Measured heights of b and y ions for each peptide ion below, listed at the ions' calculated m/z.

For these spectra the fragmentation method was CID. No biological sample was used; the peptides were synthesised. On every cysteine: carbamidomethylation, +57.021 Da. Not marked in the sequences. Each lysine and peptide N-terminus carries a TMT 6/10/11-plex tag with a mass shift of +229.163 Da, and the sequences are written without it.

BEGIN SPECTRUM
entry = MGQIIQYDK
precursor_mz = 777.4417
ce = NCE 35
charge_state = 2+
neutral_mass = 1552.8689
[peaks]
361.211[9.0%] b1
376.276[78.0%] y1
418.232[6.0%] b2
491.303[11.0%] y2
546.291[32.0%] b3
654.366[23.0%] y3
659.375[50.0%] b4
772.459[2.0%] b5
782.425[4.0%] y4
895.509[38.0%] y5
900.517[24.0%] b6
1008.593[18.0%] y6
1063.581[15.0%] b7
1136.651[4.0%] y7
1178.608[100.0%] b8
1193.673[25.0%] y8
END SPECTRUM

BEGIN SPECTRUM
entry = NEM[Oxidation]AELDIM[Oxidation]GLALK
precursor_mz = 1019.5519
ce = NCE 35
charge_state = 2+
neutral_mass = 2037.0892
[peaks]
376.276[33.3%] y1
473.256[100.0%] b2
489.360[22.2%] y2
560.397[11.1%] y3
730.502[22.2%] y5
820.371[11.1%] b5
933.455[11.1%] b6
990.622[44.4%] y7
1048.482[33.3%] b7
1161.566[11.1%] b8
1218.733[11.1%] y9
1565.848[55.6%] y12
END SPECTRUM

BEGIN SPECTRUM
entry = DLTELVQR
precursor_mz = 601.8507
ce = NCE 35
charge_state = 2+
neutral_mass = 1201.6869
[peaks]
175.119[9.0%] y1
303.178[5.0%] y2
345.197[52.0%] b1
402.246[7.0%] y3
458.281[18.0%] b2
515.330[86.0%] y4
559.329[17.0%] b3
644.373[16.0%] y5
688.371[100.0%] b4
745.420[25.0%] y6
801.456[79.0%] b5
858.504[48.0%] y7
900.524[64.0%] b6
1028.583[33.0%] b7
END SPECTRUM

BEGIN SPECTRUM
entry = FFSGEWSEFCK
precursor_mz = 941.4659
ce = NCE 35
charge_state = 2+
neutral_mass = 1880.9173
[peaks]
376.276[30.0%] y1
377.239[47.0%] b1
524.307[37.0%] b2
536.306[37.0%] y2
611.339[29.0%] b3
668.361[19.0%] b4
683.375[74.0%] y3
797.403[100.0%] b5
812.417[33.0%] y4
899.449[72.0%] y5
983.482[37.0%] b6
1070.514[23.0%] b7
1085.529[93.0%] y6
1199.557[50.0%] b8
1214.571[17.0%] y7
1271.593[50.0%] y8
1346.625[24.0%] b9
1358.625[60.0%] y9
1505.693[72.0%] y10
1506.656[54.0%] b10
END SPECTRUM

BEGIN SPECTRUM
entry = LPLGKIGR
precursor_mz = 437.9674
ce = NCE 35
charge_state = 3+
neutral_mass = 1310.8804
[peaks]
175.119[10.0%] y1
232.140[2.0%] y2
343.254[28.0%] b1
345.224[11.0%] y3
351.745[1.0%] y4++
380.256[4.0%] y5++
484.339[59.0%] b5++
485.324[100.0%] y7++
540.881[22.0%] b6++
553.391[2.0%] b3
569.392[53.0%] b7++
759.504[1.0%] y5
969.641[1.0%] y7
END SPECTRUM

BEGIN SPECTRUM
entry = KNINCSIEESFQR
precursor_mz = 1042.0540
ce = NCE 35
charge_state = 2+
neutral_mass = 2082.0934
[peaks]
450.246[7.1%] y3
537.278[96.4%] y4
578.259[3.6%] y9++
587.428[67.9%] b1
588.334[32.2%] b6++
644.876[21.4%] b7++
666.321[92.9%] y5
701.471[57.1%] b2
709.397[42.8%] b8++
773.919[53.6%] b9++
795.363[32.2%] y6
814.555[35.7%] b3
817.435[46.4%] b10++
890.969[14.3%] b11++
908.447[21.4%] y7
928.598[60.7%] b4
954.998[57.1%] b12++
995.479[39.3%] y8
1088.629[14.3%] b5
1155.510[28.6%] y9
1175.661[35.7%] b6
1269.553[67.9%] y10
1288.745[39.3%] b7
1382.637[28.6%] y11
1417.787[100.0%] b8
1496.680[78.6%] y12
1546.830[82.1%] b9
1633.862[14.3%] b10
1780.930[14.3%] b11
1908.989[46.4%] b12
END SPECTRUM

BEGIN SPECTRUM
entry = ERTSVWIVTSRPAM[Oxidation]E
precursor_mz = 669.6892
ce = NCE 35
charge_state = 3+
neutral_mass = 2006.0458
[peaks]
463.186[14.3%] y4
494.774[71.4%] b6++
551.316[100.0%] b7++
600.851[100.0%] b8++
619.287[14.3%] y5
651.374[42.8%] b9++
706.319[28.6%] y6
772.941[71.4%] b11++
802.462[14.3%] b5
807.367[85.7%] y7
856.986[14.3%] b13++
906.435[71.4%] y8
988.541[42.8%] b6
1019.519[14.3%] y9
1101.625[28.6%] b7
END SPECTRUM

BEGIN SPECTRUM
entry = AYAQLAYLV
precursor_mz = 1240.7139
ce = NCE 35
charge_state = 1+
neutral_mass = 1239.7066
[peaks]
464.271[7.8%] b2
465.271[3.9%] y4
535.308[11.8%] b3
663.366[31.4%] b4
776.450[37.3%] b5
777.451[52.9%] y7
847.488[54.9%] b6
1010.551[100.0%] b7
1123.635[31.4%] b8
END SPECTRUM

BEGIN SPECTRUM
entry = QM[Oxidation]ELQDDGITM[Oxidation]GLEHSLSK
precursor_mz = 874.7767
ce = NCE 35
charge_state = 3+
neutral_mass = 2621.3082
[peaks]
358.229[6.7%] b1
376.276[53.3%] y1
400.745[26.7%] y5++
463.308[53.3%] y2
550.319[20.0%] y8++
576.392[46.7%] y3
623.837[6.7%] y9++
634.307[13.3%] b3
663.424[100.0%] y4
674.361[33.3%] y10++
730.903[13.3%] y11++
747.391[26.7%] b4
759.413[80.0%] y12++
800.483[93.3%] y5
816.927[33.3%] y13++
929.525[40.0%] y6
938.470[6.7%] y15++
980.453[40.0%] b15++
990.476[33.3%] b6
995.012[13.3%] y16++
1023.969[20.0%] b16++
1042.609[20.0%] y7
1059.533[13.3%] y17++
1080.511[20.0%] b17++
1099.631[33.3%] y8
1105.503[53.3%] b7
1124.027[13.3%] b18++
1133.051[13.3%] y18++
1162.525[26.7%] b8
1246.666[6.7%] y9
1275.609[40.0%] b9
1347.714[6.7%] y10
1376.656[6.7%] b10
END SPECTRUM

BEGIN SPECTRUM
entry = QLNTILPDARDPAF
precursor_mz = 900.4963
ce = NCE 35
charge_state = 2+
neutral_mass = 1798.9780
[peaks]
334.176[1.0%] y3
358.229[7.0%] b1
471.313[5.0%] b2
585.356[7.0%] b3
605.304[1.0%] y5
676.341[100.0%] y6
686.403[13.0%] b4
733.912[91.0%] b11++
782.438[5.0%] b12++
791.368[2.0%] y7
799.488[28.0%] b5
817.957[9.0%] b13++
888.421[9.0%] y8
912.572[31.0%] b6
1001.505[12.0%] y9
1114.589[5.0%] y10
1124.651[70.0%] b8
1195.688[1.0%] b9
1215.637[4.0%] y11
1329.680[6.0%] y12
1442.764[6.0%] y13
1466.816[1.0%] b11
END SPECTRUM

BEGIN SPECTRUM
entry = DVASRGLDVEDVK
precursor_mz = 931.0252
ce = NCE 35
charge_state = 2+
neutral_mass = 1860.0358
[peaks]
345.197[3.0%] b1
376.276[30.0%] y1
444.266[2.0%] b2
475.344[52.0%] y2
515.303[3.0%] b3
522.288[4.0%] b8++
590.371[10.0%] y3
602.335[1.0%] b4
630.361[1.0%] y9++
636.343[2.0%] b10++
673.878[10.0%] y10++
693.857[18.0%] b11++
709.396[2.0%] y11++
719.414[3.0%] y4
743.391[4.0%] b12++
758.930[100.0%] y12++
815.457[2.0%] b6
818.482[63.0%] y5
1043.568[65.0%] b8
1046.593[1.0%] y7
1103.615[8.0%] y8
1142.637[3.0%] b9
1271.679[8.0%] b10
1346.748[2.0%] y10
1386.706[51.0%] b11
1485.775[6.0%] b12
1516.853[3.0%] y12
END SPECTRUM

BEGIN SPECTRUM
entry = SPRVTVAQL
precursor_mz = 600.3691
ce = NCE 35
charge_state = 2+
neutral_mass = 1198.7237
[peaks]
260.160[1.3%] y2
317.202[7.9%] b1
331.198[1.3%] y3
385.740[3.9%] b5++
435.274[6.6%] b6++
470.793[18.4%] b7++
534.822[100.0%] b8++
570.356[2.6%] b3
770.472[2.6%] b5
869.541[6.6%] b6
883.536[21.1%] y8
940.578[15.8%] b7
1068.636[2.6%] b8
END SPECTRUM

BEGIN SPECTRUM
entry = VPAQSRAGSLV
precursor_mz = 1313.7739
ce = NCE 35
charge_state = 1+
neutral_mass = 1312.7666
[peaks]
426.291[3.0%] b2
497.328[12.0%] b3
602.362[6.0%] y6
625.387[31.0%] b4
689.394[19.0%] y7
712.419[18.0%] b5
817.453[12.0%] y8
868.520[71.0%] b6
888.490[7.0%] y9
939.557[13.0%] b7
985.543[97.0%] y10
996.579[14.0%] b8
1083.611[26.0%] b9
1196.695[100.0%] b10
END SPECTRUM